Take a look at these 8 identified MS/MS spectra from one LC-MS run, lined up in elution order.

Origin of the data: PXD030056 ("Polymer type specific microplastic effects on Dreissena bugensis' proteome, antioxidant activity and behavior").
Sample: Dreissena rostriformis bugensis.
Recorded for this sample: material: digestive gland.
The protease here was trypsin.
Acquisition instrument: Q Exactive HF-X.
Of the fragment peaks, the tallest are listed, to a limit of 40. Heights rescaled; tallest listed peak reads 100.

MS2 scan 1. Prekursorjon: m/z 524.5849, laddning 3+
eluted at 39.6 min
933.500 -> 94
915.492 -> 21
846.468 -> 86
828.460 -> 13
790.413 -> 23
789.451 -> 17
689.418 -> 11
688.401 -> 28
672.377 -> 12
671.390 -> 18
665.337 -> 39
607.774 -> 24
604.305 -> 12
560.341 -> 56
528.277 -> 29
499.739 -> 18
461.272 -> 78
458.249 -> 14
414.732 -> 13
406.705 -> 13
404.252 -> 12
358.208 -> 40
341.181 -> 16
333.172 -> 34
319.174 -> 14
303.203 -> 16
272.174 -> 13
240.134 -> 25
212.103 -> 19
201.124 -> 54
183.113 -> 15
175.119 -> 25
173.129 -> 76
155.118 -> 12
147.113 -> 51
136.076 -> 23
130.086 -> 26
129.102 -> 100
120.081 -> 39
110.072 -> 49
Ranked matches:
#1 RLEEHFADTDPNK [99%]
Mods: none
Chemical formula: C67H102N20O24
Theoretical neutral mass: 1570.7376 Da
Error: -3.0 ppm
Order taken from the database: R1-E4, A7-D8, T9-D10, P11-N12
Peak assignments: immonium H at 110.07, immonium F at 120.08, y1-18 at 129.10, y1-17 at 130.09, y1 at 147.11, b5^2 at 333.17, y3-17 at 341.18, y3 at 358.21, b6^2 at 406.71, b8^2 at 499.74, b4 at 528.28, b10^2 at 607.77, b5 at 665.34

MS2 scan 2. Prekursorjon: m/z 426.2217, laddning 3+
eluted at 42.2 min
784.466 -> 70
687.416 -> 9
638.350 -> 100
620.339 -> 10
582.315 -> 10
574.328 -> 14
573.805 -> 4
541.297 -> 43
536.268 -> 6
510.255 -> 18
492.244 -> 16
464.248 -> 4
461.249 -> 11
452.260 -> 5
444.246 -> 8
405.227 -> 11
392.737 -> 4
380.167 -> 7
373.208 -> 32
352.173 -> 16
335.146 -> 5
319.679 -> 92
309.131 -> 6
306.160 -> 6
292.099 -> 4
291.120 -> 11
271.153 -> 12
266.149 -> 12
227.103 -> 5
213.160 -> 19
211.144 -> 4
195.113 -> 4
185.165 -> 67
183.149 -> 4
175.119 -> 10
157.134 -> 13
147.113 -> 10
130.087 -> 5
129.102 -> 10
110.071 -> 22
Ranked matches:
#1 QLKDQQMVMR [90%]
Mods: none
Chemical formula: C52H93N17O16S2
Theoretical neutral mass: 1275.6428 Da
Error: +0.4 ppm
Order taken from the database: Q1-Q6
Peak assignments: y1 at 175.12, y2 at 306.16, y3 at 405.23, y4 at 536.27

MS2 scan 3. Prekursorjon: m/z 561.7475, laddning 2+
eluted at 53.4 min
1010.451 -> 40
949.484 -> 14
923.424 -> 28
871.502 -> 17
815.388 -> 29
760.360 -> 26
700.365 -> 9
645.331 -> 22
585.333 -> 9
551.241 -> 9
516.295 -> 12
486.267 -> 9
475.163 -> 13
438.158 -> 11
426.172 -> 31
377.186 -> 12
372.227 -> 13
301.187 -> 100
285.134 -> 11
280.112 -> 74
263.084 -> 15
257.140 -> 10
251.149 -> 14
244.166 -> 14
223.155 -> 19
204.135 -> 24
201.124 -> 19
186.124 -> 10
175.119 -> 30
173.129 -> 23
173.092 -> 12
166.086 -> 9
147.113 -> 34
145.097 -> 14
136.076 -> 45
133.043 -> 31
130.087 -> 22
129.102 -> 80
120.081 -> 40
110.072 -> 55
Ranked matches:
#1 C(cam)FDDVNAPGK [99%]
Mods: carbamidomethylation on C1
Chemical formula: C47H71N13O17S
Theoretical neutral mass: 1121.4812 Da
Error: -0.6 ppm
Order taken from the database: C1-F2
Peak assignments: immonium F at 120.08, y1-18 at 129.10, y1-17 at 130.09, a1 at 133.04, y1 at 147.11, y2-18 at 186.12, y2 at 204.14, a2 at 280.11, y3 at 301.19, y4 at 372.23, y5 at 486.27, y6 at 585.33, y7 at 700.37, y8 at 815.39

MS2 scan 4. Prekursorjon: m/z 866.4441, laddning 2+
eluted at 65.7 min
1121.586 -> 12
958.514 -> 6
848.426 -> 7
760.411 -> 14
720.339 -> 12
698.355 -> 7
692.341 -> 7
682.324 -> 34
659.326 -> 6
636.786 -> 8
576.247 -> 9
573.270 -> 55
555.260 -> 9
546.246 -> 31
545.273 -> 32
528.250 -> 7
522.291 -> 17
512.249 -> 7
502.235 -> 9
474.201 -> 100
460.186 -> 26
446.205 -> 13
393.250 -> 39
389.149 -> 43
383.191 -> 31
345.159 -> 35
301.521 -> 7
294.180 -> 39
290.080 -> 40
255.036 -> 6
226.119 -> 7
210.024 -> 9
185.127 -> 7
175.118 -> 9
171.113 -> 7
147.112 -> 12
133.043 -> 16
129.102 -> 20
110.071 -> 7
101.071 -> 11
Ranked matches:
#1 TPQGQVYFLNHATQK [90%]
Mods: none
Chemical formula: C78H118N22O23
Theoretical neutral mass: 1730.8740 Da
Error: -0.2 ppm
Order taken from the database: T1-Q5, F8-L9, N10-Q14
Peak assignments: immonium Q at 101.07, immonium H at 110.07, y1-18 at 129.10, y1 at 147.11, a2 at 171.11, b5 at 512.25, y6 at 698.36, y8 at 958.51, y9 at 1121.59

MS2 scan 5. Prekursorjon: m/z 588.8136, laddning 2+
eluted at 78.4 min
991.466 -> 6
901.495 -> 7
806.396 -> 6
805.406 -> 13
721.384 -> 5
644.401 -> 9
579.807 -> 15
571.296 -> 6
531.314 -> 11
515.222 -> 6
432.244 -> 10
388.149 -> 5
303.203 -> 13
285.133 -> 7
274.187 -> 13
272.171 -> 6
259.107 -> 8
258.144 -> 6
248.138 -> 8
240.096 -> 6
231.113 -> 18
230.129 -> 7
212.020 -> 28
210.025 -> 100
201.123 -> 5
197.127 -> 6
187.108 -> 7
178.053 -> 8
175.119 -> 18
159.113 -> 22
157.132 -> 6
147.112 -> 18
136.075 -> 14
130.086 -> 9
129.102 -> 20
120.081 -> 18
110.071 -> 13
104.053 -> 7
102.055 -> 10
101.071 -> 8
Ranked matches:
#1 QFEQIVEGVK [99%]
Mods: none
Chemical formula: C53H85N13O17
Theoretical neutral mass: 1175.6186 Da
Error: -5.1 ppm
Order taken from the database: Q1-F2, E3-Q4, G8-V9
Peak assignments: a1 at 101.07, immonium E at 102.06, immonium F at 120.08, y1-18 at 129.10, y1-17 at 130.09, y1 at 147.11, a2 at 248.14, b2-17 at 259.11, y3 at 303.20, b3-17 at 388.15, y4 at 432.24, b4-18 at 515.22, y5 at 531.31, prec-18^2 at 579.81, y6 at 644.40, y8 at 901.50

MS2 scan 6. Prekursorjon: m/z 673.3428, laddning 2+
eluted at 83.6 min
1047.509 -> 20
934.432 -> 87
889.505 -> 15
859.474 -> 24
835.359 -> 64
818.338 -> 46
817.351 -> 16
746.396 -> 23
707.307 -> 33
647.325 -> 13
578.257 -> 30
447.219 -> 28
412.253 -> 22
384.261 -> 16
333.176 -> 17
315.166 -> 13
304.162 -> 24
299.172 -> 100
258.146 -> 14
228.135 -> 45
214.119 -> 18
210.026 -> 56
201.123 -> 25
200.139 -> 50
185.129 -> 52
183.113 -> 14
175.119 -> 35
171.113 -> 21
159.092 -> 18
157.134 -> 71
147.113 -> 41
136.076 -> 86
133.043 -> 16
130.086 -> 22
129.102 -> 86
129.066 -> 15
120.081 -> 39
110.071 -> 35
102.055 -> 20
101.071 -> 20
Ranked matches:
#1 ALNLVQEMNGEK [99%]
Mods: none
Chemical formula: C56H96N16O20S
Theoretical neutral mass: 1344.6708 Da
Error: +0.2 ppm
Order taken from the database: A1-L2, G10-E11
Peak assignments: immonium Q at 101.07, immonium E at 102.06, y1-18 at 129.10, y1-17 at 130.09, y1 at 147.11, a2 at 157.13, b2 at 185.13, int LN-28 at 200.14, int LN at 228.14, y2-18 at 258.15, b3 at 299.17, y3-18 at 315.17, y3 at 333.18, a4 at 384.26, b4 at 412.25, y4 at 447.22, y5 at 578.26, y6 at 707.31, y7-18 at 817.35, y7-17 at 818.34, y7 at 835.36, y8 at 934.43, y9 at 1047.51

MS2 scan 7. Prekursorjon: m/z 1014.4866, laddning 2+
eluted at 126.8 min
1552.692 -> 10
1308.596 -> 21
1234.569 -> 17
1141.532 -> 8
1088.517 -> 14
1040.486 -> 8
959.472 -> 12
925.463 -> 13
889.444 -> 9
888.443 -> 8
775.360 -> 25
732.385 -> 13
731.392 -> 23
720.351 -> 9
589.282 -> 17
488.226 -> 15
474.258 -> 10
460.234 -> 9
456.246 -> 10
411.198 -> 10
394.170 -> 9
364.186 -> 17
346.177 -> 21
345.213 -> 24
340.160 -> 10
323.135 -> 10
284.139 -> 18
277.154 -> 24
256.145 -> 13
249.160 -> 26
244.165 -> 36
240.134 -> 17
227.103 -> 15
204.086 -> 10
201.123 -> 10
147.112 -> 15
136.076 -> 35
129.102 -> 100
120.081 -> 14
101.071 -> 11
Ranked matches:
#1 IYSLNEGYEALWDEPTK [99%]
Mods: none
Chemical formula: C93H134N20O31
Theoretical neutral mass: 2026.9524 Da
Error: +3.1 ppm
Order taken from the database: I1-Y2, L4-E6, G7-Y8, P15-T16
Peak assignments: y1-18 at 129.10, immonium Y at 136.08, y1 at 147.11, int SL at 201.12, int EP at 227.10, a2 at 249.16, b2 at 277.15, y3 at 345.21, b3-18 at 346.18, b3 at 364.19, y4-18 at 456.25, y4 at 474.26, y5 at 589.28, b6 at 720.35, y6 at 775.36, y7 at 888.44, y7+i at 889.44, y8 at 959.47, y9 at 1088.52, y10-17 at 1234.57, y11 at 1308.60

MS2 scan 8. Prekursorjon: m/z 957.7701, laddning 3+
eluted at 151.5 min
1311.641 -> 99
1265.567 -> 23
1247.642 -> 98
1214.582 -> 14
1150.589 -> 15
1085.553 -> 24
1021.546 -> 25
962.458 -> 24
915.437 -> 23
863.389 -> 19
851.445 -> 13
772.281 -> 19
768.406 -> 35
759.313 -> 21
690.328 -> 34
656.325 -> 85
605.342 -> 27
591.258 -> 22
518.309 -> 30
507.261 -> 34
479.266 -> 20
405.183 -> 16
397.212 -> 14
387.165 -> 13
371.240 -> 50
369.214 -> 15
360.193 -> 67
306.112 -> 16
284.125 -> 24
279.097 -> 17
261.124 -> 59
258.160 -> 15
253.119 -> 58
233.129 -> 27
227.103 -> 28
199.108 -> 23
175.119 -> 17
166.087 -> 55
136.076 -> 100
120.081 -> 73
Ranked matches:
#1 WVSM(ox)AVFSDGSYDVPEGLM(ox)YSFPVR [90%]
Mods: oxidation on M4 and oxidation on M19
Chemical formula: C131H187N29O40S2
Theoretical neutral mass: 2870.2932 Da
Error: -1.6 ppm
Order taken from the database: W1-A5, F7-V14, G17-L18, P23-V24
Peak assignments: immonium F at 120.08, immonium Y at 136.08, y1 at 175.12, int PE-28 at 199.11, int PE at 227.10, a2 at 258.16, int YD at 279.10, int PEG at 284.13, int SM(ox)A at 306.11, y3 at 371.24, int PEGL at 397.21, int VSM(ox)A at 405.18, y4 at 518.31, b5 at 591.26, y5 at 605.34, y11^2 at 656.33, b6 at 690.33, y6 at 768.41, y7-64 at 851.45, y7 at 915.44, y9-64 at 1021.55, y9 at 1085.55, y10-64 at 1150.59, y10 at 1214.58, y11-64 at 1247.64, y11 at 1311.64